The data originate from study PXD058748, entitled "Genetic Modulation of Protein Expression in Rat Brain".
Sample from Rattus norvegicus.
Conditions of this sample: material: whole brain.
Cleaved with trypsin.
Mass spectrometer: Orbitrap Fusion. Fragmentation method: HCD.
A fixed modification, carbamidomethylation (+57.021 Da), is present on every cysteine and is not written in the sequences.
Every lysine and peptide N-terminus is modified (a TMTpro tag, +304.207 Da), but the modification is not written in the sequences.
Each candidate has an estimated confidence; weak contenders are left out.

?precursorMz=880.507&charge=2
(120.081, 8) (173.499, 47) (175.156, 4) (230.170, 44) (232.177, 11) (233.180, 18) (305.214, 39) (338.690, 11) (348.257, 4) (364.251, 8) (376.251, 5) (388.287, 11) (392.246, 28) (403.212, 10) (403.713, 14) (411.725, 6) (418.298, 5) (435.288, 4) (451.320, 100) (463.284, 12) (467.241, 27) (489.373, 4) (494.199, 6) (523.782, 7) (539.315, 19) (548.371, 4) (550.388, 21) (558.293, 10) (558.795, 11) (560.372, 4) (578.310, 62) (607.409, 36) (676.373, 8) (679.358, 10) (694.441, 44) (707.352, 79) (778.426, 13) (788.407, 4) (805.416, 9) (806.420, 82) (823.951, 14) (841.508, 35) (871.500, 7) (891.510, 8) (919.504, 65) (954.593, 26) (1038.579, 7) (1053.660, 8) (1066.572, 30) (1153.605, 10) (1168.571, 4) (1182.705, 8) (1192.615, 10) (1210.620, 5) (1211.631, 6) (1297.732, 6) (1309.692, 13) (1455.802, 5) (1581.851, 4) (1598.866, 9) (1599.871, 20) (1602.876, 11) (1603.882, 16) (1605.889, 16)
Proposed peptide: SADEVLFSGVK, almost certain, 99%
Modified residues: only the fixed ones
Share of listed intensity explained: 67%
Bonds covered: 10 of 10
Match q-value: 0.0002
Assigned peaks: 451.320 -> y1, 550.388 -> y2, 607.409 -> y3, 694.441 -> y4, 841.508 -> y5, 954.593 -> y6, 1053.660 -> y7, 1182.705 -> y8, 1297.732 -> y9, 392.246 -> b1, 463.284 -> b2, 578.310 -> b3, 707.352 -> b4, 806.420 -> b5, 919.504 -> b6, 1066.572 -> b7, 1153.605 -> b8, 1210.620 -> b9, 1309.692 -> b10, 676.373 -> y10-NH3++, 788.407 -> b5-H2O, 1192.615 -> b9-H2O, 364.251 -> a1, 435.288 -> a2, 679.358 -> a4, 778.426 -> a5, 891.510 -> a6, 1038.579 -> a7, 871.500 -> prec-H2O++, 120.081 -> F immonium, 305.214 -> whole tag, 1211.631 -> b9 13C